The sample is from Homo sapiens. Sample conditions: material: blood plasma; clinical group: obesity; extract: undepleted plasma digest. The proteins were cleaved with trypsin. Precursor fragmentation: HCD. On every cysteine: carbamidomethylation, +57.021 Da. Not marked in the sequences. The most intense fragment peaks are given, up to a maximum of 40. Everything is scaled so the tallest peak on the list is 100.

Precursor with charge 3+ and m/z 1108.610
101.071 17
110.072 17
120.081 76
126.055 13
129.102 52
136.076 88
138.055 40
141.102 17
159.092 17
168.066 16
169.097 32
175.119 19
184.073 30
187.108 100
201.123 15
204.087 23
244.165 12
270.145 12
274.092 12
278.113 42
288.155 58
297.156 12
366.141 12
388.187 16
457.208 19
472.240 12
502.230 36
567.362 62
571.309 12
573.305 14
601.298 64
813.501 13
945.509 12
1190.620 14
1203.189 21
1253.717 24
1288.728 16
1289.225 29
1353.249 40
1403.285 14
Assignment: QLYNVEATSYALLALLQLKDFDFVPPVVR picked at isotope +1
Reliability: 50%
Alternatives: Q(deam)LYNVEATSYALLALLQLKDFDFVPPVVR, probability 5%
Peak identities under the best match:
mz,ion
136.08,Imm-Y
120.08,Imm-F
601.30,b5-17
567.36,y5
278.11,internal YN
1353.25,y24^2
502.23,b4-17
1289.23,y23^2 iso1
175.12,y1
101.07,a1
1288.73,y23^2
388.19,b3-17
1190.62,y10
813.50,y7